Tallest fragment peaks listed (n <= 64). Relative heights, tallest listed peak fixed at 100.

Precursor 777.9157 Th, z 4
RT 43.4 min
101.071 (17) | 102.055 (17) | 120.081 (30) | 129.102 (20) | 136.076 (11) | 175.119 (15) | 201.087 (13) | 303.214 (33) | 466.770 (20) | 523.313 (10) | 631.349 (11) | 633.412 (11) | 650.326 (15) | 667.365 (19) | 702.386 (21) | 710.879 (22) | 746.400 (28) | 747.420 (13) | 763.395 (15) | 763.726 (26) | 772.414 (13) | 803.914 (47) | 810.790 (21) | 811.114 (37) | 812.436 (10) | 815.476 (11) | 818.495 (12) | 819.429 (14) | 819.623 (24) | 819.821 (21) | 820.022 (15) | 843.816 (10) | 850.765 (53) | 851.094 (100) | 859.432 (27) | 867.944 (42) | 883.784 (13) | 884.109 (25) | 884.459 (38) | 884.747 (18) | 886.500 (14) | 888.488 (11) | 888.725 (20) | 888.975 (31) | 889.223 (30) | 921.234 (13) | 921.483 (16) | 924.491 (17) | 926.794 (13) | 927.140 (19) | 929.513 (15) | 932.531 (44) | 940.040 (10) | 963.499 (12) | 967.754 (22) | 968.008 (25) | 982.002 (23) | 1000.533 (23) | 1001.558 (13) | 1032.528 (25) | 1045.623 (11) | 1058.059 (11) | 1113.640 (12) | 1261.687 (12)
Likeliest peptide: VGLHLINANITDIQDASGYINALGKEAAAR
Est. probability: 99%
Other candidates: none found
Formula: C135H222N40O44
Bond coverage: 16 of 29
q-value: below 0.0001
Protein: Band 7 protein (Amuc_0578, B2UPD8)
Protein positions: 166-195
Neutral mass: 3107.634 Da
Explained peaks: immonium Q 101.071, immonium E 102.055, a2 129.102, immonium Y 136.076, y1 175.119, b9²⁺ 466.770, b10²⁺ 523.313, b12²⁺ 631.349, b6 633.412, y13²⁺ 667.365, y7 702.386, y14²⁺ 710.879, y15²⁺ 746.400, y16²⁺ 803.914, y8 815.476, b8 818.495, y17-NH3²⁺ 859.432, y17²⁺ 867.944, y9 886.500, y18²⁺ 924.491, b9 932.531, y19²⁺ 982.002, y20²⁺ 1032.528, b10 1045.623, y11 1113.640, b12 1261.687

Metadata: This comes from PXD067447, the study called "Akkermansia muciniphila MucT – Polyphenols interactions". The sample analysed here came from Akkermansia muciniphila ATCC BAA-835. Sample details: strain: MucT (ATCC BAA-835); material: cells; medium: basal medium; treatment: vehicle control; time: 21 h. The peptides come from proteins digested with trypsin. MS instrument: Orbitrap Exploris 480 | fragmentation: HCD.